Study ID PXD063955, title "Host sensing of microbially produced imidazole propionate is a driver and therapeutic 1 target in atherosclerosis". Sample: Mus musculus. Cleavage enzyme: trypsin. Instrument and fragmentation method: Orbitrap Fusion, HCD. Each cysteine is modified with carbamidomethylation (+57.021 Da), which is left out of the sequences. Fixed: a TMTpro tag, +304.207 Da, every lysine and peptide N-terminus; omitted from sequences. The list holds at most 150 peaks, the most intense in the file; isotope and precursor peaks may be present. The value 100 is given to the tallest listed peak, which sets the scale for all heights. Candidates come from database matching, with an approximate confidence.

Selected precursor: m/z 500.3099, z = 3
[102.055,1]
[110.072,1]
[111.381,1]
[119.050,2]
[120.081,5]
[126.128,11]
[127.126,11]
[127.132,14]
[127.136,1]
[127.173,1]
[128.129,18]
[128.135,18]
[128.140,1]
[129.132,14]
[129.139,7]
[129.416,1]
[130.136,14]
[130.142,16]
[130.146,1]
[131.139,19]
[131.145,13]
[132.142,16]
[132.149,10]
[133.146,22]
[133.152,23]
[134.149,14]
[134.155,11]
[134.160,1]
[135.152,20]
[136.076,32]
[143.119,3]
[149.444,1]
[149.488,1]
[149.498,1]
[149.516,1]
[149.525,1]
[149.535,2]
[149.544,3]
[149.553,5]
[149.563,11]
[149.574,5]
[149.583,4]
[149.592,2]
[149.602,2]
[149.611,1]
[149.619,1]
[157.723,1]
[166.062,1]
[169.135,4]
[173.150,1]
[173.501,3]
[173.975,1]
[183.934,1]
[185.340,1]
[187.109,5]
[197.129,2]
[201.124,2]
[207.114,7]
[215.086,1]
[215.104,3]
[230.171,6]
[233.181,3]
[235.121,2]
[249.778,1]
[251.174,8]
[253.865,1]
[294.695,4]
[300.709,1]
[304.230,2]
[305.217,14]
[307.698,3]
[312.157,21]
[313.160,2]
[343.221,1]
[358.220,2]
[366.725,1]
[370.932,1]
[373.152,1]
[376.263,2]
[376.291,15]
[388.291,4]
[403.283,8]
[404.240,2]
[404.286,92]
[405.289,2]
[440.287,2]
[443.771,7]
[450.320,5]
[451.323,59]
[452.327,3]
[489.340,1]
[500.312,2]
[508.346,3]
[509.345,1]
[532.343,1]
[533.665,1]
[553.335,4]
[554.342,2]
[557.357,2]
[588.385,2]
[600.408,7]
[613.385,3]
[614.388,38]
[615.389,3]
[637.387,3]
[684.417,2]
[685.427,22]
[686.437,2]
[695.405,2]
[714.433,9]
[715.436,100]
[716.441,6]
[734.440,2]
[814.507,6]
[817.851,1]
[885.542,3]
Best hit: VPVDVAYK
Conf.: almost certain, 99%
Mods: only the fixed ones
Formula: C58[13C]14H117N11[15N]4O18
Theoretical neutral mass: 1497.9052 Da
Explained intensity: 80%
Observed mass: 1497.908 Da
What each peak is: 451.323 (y1), 614.388 (y2), 307.698 (y2++), 685.427 (y3), 404.286 (b1), 600.408 (b3), 715.436 (b4), 814.507 (b5), 885.542 (b6), 376.291 (a1), 500.312 (precursor+++), 169.135 (internal PV-CO), 187.109 (internal VD-CO), 197.129 (internal PV), 215.104 (internal VD), 312.157 (internal PVD), 136.076 (imm(Y)), 305.217 (tag ion), 126.128 (tag reporter), 127.126 (tag reporter), 127.132 (tag reporter), 127.136 (tag reporter), 128.129 (tag reporter), 128.135 (tag reporter), 128.140 (tag reporter), 129.132 (tag reporter), 129.139 (tag reporter), 130.136 (tag reporter), 130.142 (tag reporter), 130.146 (tag reporter), 131.139 (tag reporter), 131.145 (tag reporter), 132.142 (tag reporter), 132.149 (tag reporter), 133.146 (tag reporter), 133.152 (tag reporter), 134.149 (tag reporter), 134.155 (tag reporter), 134.160 (tag reporter), 135.152 (tag reporter), 313.160 (internal PVD iso1), 405.289 (b1 iso1), 452.327 (y1 iso1), 615.389 (y2 iso1), 716.441 (b4 iso1)